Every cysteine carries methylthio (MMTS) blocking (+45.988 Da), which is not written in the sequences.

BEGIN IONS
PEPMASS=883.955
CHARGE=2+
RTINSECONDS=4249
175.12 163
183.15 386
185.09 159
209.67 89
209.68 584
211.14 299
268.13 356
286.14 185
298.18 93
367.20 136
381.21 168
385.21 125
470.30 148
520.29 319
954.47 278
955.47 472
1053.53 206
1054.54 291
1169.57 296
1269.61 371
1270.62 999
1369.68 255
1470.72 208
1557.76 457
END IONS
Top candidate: LPSTVTDVAFTDTMLR
Confidence: 90%
Mods: none; Molecular formula: C77H127N19O26S; Backbone bonds with an ion: 7 of 15; From protein: Immunoglobulin domain and leucine-rich repeat-containing protein 2 (iglr-2, P34595); Residues the ladder does not order: L1-P2, T4-V5, T6-D7, A9-D12, T13-L15
Peak annotations: 175.12 is y1, 183.15 is a2, 211.14 is b2, 268.13 is PST-H2O internal, 286.14 is PST internal, 298.18 is b3, 381.21 is b4-H2O, 385.21 is PSTV internal, 520.29 is y4, 954.47 is y8, 1053.53 is y9, 1269.61 is y11

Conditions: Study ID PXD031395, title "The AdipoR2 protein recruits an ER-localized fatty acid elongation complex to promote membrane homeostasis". Species listed for the study: Caenorhabditis elegans and Homo sapiens. Sample conditions: material: whole worms; genotype: HA::PAQR-2 (endogenous tag); extract: anti-HA immunoprecipitate; method: Q Exactive HF, HCD. The proteins were cleaved with trypsin. Precursor fragmentation: HCD.